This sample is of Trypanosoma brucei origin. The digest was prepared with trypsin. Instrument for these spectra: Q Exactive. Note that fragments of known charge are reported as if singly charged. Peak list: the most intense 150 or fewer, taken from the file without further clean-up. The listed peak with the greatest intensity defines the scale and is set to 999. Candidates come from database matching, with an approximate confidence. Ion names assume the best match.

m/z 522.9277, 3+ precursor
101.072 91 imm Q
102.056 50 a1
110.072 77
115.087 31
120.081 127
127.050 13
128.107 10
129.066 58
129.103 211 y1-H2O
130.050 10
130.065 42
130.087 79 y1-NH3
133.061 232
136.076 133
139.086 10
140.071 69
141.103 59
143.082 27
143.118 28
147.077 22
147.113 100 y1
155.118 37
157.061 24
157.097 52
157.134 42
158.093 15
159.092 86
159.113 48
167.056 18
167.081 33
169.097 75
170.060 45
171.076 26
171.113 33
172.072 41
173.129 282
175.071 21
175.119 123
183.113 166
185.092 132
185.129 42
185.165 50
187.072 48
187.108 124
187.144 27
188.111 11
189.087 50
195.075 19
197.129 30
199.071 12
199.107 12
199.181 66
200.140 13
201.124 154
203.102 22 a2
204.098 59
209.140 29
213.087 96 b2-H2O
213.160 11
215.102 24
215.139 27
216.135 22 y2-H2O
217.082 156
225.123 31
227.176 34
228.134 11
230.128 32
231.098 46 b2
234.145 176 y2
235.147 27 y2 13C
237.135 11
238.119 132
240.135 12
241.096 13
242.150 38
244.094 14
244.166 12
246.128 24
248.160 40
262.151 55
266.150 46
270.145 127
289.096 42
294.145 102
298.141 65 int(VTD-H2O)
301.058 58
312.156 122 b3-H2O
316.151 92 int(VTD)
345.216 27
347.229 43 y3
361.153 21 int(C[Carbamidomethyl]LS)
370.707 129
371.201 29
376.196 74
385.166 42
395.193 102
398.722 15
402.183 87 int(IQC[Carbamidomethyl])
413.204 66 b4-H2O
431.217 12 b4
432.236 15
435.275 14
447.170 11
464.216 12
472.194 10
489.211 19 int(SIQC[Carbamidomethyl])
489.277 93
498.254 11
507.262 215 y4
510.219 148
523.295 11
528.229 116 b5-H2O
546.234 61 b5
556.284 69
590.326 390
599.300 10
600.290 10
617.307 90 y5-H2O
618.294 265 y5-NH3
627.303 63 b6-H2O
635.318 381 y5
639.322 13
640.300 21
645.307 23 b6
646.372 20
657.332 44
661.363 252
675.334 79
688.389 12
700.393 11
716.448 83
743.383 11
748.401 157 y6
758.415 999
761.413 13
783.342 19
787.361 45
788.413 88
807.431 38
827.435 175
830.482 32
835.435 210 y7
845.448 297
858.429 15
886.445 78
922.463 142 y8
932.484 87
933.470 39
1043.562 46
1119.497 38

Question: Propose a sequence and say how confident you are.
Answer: ETVTDVSSIQC[Carbamidomethyl]LSK [almost certain, 99%]

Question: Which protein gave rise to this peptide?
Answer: Elongation factor 2 (Tb10.70.2650, Q38BE4), residues 568 to 581.